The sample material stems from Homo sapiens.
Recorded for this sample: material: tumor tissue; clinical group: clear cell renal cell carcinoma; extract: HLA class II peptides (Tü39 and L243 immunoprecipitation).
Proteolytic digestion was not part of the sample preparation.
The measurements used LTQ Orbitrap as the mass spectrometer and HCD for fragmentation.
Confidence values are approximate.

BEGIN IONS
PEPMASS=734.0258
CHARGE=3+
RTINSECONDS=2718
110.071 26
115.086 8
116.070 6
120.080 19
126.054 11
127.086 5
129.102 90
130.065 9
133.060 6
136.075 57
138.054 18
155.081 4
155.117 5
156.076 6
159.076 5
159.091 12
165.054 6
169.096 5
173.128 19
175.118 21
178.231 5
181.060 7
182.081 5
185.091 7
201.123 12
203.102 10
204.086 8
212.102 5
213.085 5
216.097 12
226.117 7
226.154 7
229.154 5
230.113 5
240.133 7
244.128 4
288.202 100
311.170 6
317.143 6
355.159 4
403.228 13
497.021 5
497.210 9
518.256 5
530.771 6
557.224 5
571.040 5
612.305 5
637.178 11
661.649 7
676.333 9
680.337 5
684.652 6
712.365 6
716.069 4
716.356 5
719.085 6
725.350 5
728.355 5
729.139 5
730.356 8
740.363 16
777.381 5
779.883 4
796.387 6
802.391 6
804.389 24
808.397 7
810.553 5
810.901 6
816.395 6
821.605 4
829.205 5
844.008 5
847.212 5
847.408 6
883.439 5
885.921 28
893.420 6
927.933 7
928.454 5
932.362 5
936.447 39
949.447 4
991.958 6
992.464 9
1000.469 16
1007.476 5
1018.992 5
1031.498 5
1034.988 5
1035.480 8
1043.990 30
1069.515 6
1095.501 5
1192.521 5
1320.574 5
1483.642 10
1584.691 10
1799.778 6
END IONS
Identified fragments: 136.075 = imm. Y; 173.128 = a(2)+; 175.118 = y(1)+; 201.123 = b(2)+; 212.102 = internal QT-H2O; 216.097 = internal SQ; 230.113 = internal QT; 288.202 = y(2)+; 311.170 = b(3)-H2O+; 317.143 = internal SQT; 403.228 = y(3)+; 518.256 = y(4)+; 530.771 = y(9)++; 612.305 = y(10)++; 676.333 = y(11)++; 728.355 = parent-NH3+++; 740.363 = y(12)++; 777.381 = b(13)++; 804.389 = y(13)++; 847.408 = y(7)+; 885.921 = y(14)++; 927.933 = y(15)-NH3++; 936.447 = y(15)++; 991.958 = y(16)-NH3++; 992.464 = y(16)-NH3++ iso1; 1000.469 = y(16)++; 1034.988 = y(17)-H2O++; 1035.480 = y(17)-NH3++; 1043.990 = y(17)++
Leading candidate: ISQTYQQQYGRSLEDDIR
Assignment confidence: 99%
Modifications: none | Chemical formula: C93H146N28O34 | Calculated monoisotopic mass: 2199.0556 Da | Intensity explained: 46% | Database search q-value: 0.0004 | Protein match: Annexin A4 (ANXA4, P09525) | Organism: Homo sapiens | Neutral mass: 2199.056 Da